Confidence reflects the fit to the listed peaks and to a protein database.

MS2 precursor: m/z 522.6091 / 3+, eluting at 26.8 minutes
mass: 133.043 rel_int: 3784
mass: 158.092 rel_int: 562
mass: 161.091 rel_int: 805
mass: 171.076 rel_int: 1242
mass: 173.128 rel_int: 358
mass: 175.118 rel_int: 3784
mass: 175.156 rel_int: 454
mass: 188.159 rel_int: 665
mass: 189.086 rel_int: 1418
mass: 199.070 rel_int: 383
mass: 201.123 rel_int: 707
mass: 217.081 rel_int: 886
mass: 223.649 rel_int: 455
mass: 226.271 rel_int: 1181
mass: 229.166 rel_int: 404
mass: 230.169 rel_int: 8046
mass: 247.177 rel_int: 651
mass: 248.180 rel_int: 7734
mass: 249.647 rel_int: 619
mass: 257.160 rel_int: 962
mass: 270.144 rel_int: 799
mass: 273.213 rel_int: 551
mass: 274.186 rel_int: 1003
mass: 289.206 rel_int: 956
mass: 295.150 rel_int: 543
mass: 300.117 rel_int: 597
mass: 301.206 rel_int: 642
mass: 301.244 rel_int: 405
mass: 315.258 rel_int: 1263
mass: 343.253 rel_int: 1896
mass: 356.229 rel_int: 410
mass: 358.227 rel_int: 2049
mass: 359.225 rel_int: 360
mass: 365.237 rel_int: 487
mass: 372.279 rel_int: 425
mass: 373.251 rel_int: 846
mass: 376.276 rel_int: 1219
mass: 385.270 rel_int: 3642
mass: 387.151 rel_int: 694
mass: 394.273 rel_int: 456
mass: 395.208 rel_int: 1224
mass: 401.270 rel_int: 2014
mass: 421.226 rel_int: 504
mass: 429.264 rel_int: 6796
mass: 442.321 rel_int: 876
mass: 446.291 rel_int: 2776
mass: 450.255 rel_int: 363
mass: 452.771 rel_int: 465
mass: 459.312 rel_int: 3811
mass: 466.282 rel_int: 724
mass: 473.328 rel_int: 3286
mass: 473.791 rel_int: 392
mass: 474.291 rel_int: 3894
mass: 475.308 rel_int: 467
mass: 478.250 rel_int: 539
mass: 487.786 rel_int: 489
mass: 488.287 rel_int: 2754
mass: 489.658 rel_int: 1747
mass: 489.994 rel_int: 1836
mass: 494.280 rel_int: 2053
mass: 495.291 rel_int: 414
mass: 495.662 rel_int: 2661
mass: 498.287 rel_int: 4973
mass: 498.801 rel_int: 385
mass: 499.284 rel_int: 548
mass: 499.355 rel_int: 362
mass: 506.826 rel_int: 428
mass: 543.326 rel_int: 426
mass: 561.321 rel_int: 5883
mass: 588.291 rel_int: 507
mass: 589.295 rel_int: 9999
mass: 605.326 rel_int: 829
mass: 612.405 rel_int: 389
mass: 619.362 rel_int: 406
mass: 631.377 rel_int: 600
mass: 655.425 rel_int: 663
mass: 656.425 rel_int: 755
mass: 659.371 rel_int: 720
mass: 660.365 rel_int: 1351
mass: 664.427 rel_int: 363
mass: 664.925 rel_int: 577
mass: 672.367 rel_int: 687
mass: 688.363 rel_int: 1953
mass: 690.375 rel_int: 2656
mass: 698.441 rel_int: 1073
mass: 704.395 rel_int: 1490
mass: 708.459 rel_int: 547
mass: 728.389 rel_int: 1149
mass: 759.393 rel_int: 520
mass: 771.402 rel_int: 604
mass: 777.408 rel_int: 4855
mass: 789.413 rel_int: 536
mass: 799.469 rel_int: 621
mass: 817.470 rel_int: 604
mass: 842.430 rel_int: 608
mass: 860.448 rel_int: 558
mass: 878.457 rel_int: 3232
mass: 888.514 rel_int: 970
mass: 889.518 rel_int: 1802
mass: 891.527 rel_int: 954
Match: [TMT6plex]-AGAC[Carbamidomethyl]VTSESTVVR - 99%
Mods: a TMT 6/10/11-plex tag on the N-terminus and carbamidomethylation on C4
Error: -1.7 ppm
Cleavages seen: 10 of 12
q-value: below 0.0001
Observed mass: 1564.805 Da
What each peak is: 133.04 is imm(C(cam)), 158.09 is y1-NH3, 175.12 is y1, 230.17 is intact tag, 257.16 is y2-NH3, 273.21 is a1, 274.19 is y2, 301.21 is b1, 356.23 is y3-NH3, 358.23 is b2, 373.25 is y3, 401.27 is a3, 429.26 is b3, 543.33 is y5-H2O, 589.30 is b4, 660.37 is a5, 672.37 is y6-H2O, 688.36 is b5, 690.38 is y6, 759.39 is y7-H2O, 771.40 is b6-H2O, 777.41 is y7, 789.41 is b6, 860.45 is y8-H2O, 878.46 is y8

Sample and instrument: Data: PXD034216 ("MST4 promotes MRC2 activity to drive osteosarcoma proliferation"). The sample derives from Homo sapiens. Conditions of this sample: strain: SaOS-2; material: osteosarcoma cells; tmt mix: MST4 overexpression and empty vector control, three replicates each. Enzymatic digestion was performed using trypsin. MS/MS on Orbitrap Fusion, fragmentation by HCD.